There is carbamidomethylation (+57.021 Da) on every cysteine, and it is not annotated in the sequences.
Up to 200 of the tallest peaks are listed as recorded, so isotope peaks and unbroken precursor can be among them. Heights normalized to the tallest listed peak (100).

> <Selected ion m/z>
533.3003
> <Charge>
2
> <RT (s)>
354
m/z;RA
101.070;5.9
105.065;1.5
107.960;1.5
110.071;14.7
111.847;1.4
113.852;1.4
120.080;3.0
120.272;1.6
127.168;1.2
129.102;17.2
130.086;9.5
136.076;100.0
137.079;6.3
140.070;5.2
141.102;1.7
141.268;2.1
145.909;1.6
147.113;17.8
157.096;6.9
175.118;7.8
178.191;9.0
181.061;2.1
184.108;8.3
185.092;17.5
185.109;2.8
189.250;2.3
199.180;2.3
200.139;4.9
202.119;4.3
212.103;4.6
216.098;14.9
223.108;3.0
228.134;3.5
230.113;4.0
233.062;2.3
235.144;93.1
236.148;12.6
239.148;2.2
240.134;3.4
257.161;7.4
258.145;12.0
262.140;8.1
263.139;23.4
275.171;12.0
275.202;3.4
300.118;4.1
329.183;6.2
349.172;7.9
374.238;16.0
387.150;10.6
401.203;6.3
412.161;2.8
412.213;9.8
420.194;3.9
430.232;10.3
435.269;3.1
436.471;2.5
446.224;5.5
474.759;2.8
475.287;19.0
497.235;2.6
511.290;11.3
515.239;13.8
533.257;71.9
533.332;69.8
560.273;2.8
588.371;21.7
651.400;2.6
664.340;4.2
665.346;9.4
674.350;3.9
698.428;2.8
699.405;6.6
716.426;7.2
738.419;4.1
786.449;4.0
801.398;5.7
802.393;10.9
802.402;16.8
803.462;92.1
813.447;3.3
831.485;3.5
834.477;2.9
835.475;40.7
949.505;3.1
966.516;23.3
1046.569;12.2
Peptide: VYSQITVQK
Conf.: 0.75
Next best: VYSQLTVQK, 0.20
Leucine and isoleucine cannot be told apart here.
Precursor neutral mass: 1064.586 Da
Assignments for the first candidate: 101.070 immonium Q | 129.102 y1-H2O | 130.086 y1-NH3 | 136.076 immonium Y | 137.079 immonium Y isotope | 147.113 y1 | 200.139 VQ-CO internal | 216.098 SQ internal | 228.134 VQ internal | 235.144 a2 | 236.148 a2 isotope | 257.161 y2-H2O | 258.145 y2-NH3 | 263.139 b2 | 275.171 y2 | 329.183 SQI internal | 374.238 y3 | 430.232 SQIT internal | 474.759 y8-H2O++ | 475.287 y4 | 588.371 y5 | 674.350 b6-H2O | 699.405 y6-NH3 | 716.426 y6 | 803.462 y7 | 949.505 y8-NH3 | 966.516 y8

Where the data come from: Proteolytic enzyme: trypsin. Acquired on Orbitrap Fusion Lumos.